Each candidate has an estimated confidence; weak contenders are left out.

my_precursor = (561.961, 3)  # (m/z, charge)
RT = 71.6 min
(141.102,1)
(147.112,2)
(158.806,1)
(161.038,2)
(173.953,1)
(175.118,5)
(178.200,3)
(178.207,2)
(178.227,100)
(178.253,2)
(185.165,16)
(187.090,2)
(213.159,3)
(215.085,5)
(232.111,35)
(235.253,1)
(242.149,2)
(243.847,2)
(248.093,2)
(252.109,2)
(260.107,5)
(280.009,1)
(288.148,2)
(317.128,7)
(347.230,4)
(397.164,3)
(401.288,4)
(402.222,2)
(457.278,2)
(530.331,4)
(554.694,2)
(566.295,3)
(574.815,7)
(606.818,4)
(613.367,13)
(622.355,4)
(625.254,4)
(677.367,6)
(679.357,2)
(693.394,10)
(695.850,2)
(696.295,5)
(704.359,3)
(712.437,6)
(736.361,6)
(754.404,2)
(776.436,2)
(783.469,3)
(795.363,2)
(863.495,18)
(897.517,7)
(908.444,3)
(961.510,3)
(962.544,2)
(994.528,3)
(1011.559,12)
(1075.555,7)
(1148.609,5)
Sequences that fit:
* IVC(+57.02)VHNNAVM(+15.99)ELLR - confident
Chemical formula: C71H122N22O21S2; Bonds covered: 9 of 13; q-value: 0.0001; From protein: Probable nucleolar protein 5-1 (NOP5-1, O04658); Protein positions: 102-115; Species: Arabidopsis thaliana; Precursor neutral mass: 1682.861 Da
Explained peaks: 175.118 y1, 185.165 a2, 213.159 b2, 401.288 y3, 530.331 y4, 574.815 y10-CH4SO++, 606.818 y10++, 613.367 y5-CH4SO, 677.367 y5, 704.359 y12-CH4SO++, 712.437 y6-CH4SO, 736.361 y12++, 776.436 y6, 783.469 y7-CH4SO, 897.517 y8-CH4SO, 908.444 b8, 961.510 y8, 1011.559 y9-CH4SO, 1075.555 y9
Another precursor seems to contribute: C(+57.02)VGIAFQSLK [z=2] - 147.112 y1, 260.107 b2, 317.128 b3, 347.230 y3, 622.355 y5, 693.394 y6, 863.495 y8

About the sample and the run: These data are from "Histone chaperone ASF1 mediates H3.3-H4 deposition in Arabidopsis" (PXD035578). Species: Arabidopsis thaliana. The study asks whether the Arabidopsis histone chaperone ASF1 works with the HIRA (H3.3) or CAF-1 (H3.1) deposition pathway. Immunoprecipitation-mass spectrometry of tagged ASF1A and ASF1B from inflorescences identified interacting proteins, alongside genetic, chromatin and transcriptomic analyses of asf1 mutants. Recorded for this sample: strain: Col-0; method: IP-MS, 140 min gradient, Orbitrap. The proteins had been digested by trypsin. The fragmentation method was HCD.